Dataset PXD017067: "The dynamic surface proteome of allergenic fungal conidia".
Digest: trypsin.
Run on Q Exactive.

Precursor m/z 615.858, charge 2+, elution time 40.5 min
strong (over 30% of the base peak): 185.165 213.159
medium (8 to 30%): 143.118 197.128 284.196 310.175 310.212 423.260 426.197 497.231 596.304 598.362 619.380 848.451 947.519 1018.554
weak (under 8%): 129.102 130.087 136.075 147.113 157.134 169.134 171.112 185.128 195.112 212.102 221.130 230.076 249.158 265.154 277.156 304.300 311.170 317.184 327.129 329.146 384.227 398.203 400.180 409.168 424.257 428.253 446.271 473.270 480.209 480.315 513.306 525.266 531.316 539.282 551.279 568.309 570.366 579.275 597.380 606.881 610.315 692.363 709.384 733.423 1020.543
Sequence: VIAVDNPVIYK - 0.99
Modifications: none | Calculated mass: 1229.7020 Da | Intensity explained: 80% | Backbone bonds with an ion: 9 of 10 | Precursor neutral mass: 1229.701 Da | Order not shown by the fragments: V1-I2
Fragment ions:
* 185.165 = a2
* 213.159 = b2
* 1018.554 = y9
* 284.196 = b3
* 426.197 = VDNP internal
* 848.451 = y7
* 619.380 = y5
* 423.260 = y3
* 143.118 = AV-CO internal
* 310.175 = y2
* 947.519 = y8
* 310.212 = PVI internal
* 197.128 = PV internal
* 169.134 = PV-CO internal
* 400.180 = AVDN internal
* 311.170 = NPV internal
* 733.423 = y6
* 147.113 = y1
* 327.129 = DNP internal
* 709.384 = b7
* 185.128 = IA internal
* 171.112 = AV internal
* 129.102 = y1-H2O
* 157.134 = IA-CO internal
* 230.076 = DN internal
* 424.257 = NPVI internal
* 329.146 = VDN internal
* 136.075 = imm Y
* 212.102 = NP internal
* 130.087 = y1-NH3
* 249.158 = IY-CO internal
* 277.156 = IY internal
* 692.363 = b7-NH3